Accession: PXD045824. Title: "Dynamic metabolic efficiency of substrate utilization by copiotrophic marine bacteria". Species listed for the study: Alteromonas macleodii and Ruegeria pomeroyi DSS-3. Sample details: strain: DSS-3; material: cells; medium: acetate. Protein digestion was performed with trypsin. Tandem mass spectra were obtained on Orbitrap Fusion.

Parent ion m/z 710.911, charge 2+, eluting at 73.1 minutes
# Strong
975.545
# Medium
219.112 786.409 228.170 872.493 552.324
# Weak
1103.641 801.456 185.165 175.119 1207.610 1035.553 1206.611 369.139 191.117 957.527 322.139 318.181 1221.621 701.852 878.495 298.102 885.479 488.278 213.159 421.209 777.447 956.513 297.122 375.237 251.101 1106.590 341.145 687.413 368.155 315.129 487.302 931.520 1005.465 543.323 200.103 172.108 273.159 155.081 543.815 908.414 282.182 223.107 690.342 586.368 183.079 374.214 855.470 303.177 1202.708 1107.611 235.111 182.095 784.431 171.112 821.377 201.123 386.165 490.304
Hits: {"FAVKPTSSILTTR": 0.99}
Monoisotopic mass: 1419.8086 Da
Intensity explained: 52%
Cleavages seen: 7 of 12
Measured neutral mass: 1419.807 Da
Fragment annotation: int(AV) at 171.112, y1 at 175.119, a2 at 191.117, int(SI) at 201.123, b2 at 219.112, int(VK) at 228.170, b3 at 318.181, y9²⁺ at 488.278, b5 at 543.323, y10-NH3²⁺ at 543.815, y10²⁺ at 552.324, y7 at 777.447, y8 at 878.495, b9 at 931.520, y9-H2O at 957.527, y9 at 975.545, y10 at 1103.641, y11 at 1202.708
Probable second peptide in the scan: QADAYANTVLAGAR, 2+, precursor 710.86. Ions: b2 at 200.103, y3 at 303.177, b3 at 315.129, y4 at 374.214, b4 at 386.165, y6 at 586.368, y7 at 687.413, y8 at 801.456, y9 at 872.493, y10 at 1035.553, y11 at 1106.590, y12 at 1221.621